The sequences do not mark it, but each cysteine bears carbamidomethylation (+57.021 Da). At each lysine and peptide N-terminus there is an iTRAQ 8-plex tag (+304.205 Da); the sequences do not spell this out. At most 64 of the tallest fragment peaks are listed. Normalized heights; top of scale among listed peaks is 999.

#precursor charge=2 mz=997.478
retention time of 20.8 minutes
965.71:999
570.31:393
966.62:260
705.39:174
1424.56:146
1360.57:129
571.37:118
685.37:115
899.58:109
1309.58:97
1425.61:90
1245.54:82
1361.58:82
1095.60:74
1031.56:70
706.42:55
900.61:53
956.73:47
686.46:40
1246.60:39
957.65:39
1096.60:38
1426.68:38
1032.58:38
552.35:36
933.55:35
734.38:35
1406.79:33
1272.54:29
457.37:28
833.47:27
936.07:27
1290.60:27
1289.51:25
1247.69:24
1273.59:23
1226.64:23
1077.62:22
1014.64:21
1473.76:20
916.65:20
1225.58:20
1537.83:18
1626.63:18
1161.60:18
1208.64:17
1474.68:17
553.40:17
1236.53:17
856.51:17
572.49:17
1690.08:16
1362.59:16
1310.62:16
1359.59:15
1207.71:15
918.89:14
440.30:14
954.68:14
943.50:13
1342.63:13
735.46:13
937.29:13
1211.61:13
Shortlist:
  REDQM(ox)DVDDLPGQR | 99%
Mods: oxidation on M5 | Formula: C73[13C]7H132N25[15N]O31S | Monoisotopic mass: 1992.9478 Da | Share of listed intensity explained: 42% | Bond coverage: 7 of 13 | Measured neutral mass: 1992.941 Da
What each peak is:
965.71:999 [n/a]
570.31:393 [y_5]
966.62:260 [n/a]
705.39:174 [b_3]
1424.56:146 [b_9]
1360.57:129 [n/a]
571.37:118 [y_5 isotope]
685.37:115 [y_6]
899.58:109 [y_8]
1309.58:97 [b_8]
1425.61:90 [b_9 isotope]
1245.54:82 [n/a]
1361.58:82 [n/a]
1095.60:74 [b_6]
1031.56:70 [n/a]
706.42:55 [b_3 isotope]
900.61:53 [y_8 isotope]
956.73:47 [n/a]
686.46:40 [y_6 isotope]
1246.60:39 [n/a]
957.65:39 [n/a]
1096.60:38 [b_6 isotope]
1426.68:38 [n/a]
1032.58:38 [n/a]
552.35:36 [y_5-H2O]
933.55:35 [n/a]
734.38:35 [n/a]
1406.79:33 [n/a]
1272.54:29 [y_11-NH3]
457.37:28 [y_4]
833.47:27 [b_4]
936.07:27 [n/a]
1290.60:27 [n/a]
1289.51:25 [y_11]
1247.69:24 [n/a]
1273.59:23 [y_11-NH3 isotope]
1226.64:23 [n/a]
1077.62:22 [b_6-H2O]
1014.64:21 [y_9]
1473.76:20 [n/a]
916.65:20 [n/a]
1225.58:20 [n/a]
1537.83:18 [n/a]
1626.63:18 [n/a]
1161.60:18 [n/a]
1208.64:17 [n/a]
1474.68:17 [n/a]
553.40:17 [n/a]
1236.53:17 [n/a]
856.51:17 [n/a]
572.49:17 [n/a]
1690.08:16 [n/a]
1362.59:16 [n/a]
1310.62:16 [b_8 isotope]
1359.59:15 [n/a]
1207.71:15 [n/a]
918.89:14 [n/a]
440.30:14 [n/a]
954.68:14 [n/a]
943.50:13 [n/a]
1342.63:13 [n/a]
735.46:13 [n/a]
937.29:13 [n/a]
1211.61:13 [n/a]

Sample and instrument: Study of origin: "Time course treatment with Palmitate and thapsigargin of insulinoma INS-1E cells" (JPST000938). Material from Rattus rattus was analysed. Sample conditions: material: INS-1E insulinoma cells; strain: INS-1E. Proteolysis: trypsin. Which instrument and fragmentation? LTQ Orbitrap Velos and CID. Expect fragment mass errors of up to 0.5 m/z.